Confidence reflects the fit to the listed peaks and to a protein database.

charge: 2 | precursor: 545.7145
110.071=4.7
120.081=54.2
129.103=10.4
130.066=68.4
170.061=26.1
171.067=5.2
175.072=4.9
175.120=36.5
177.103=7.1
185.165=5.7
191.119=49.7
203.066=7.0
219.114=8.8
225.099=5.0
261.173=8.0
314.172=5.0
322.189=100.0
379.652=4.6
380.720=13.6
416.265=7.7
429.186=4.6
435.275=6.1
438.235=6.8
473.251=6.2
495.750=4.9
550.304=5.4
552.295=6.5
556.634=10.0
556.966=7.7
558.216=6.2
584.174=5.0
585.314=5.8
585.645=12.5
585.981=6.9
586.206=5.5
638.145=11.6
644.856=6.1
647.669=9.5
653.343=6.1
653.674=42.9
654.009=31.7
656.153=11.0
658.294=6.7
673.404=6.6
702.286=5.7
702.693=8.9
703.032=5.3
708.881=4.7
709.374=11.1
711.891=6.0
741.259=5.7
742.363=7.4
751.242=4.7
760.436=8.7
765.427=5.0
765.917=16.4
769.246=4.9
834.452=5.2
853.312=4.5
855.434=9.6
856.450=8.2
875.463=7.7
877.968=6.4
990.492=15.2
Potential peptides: {"DSWVDIFR with an iron(III) ion in place of three protons (+52.911 Da) (unlocalised)": "90%"}
Precursor neutral mass: 1089.414 Da
Peak assignments: 322.189: y2 | 120.081: immonium F | 175.120: y1 | 638.145: b5-H2O | 656.153: b5 | 203.066: b2 | 435.275: y3 | 702.286: y5 | 175.072: a2 | 769.246: b6

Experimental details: Protein cleavage by trypsin. Mass spectrometer Orbitrap Fusion Lumos, fragmentation HCD.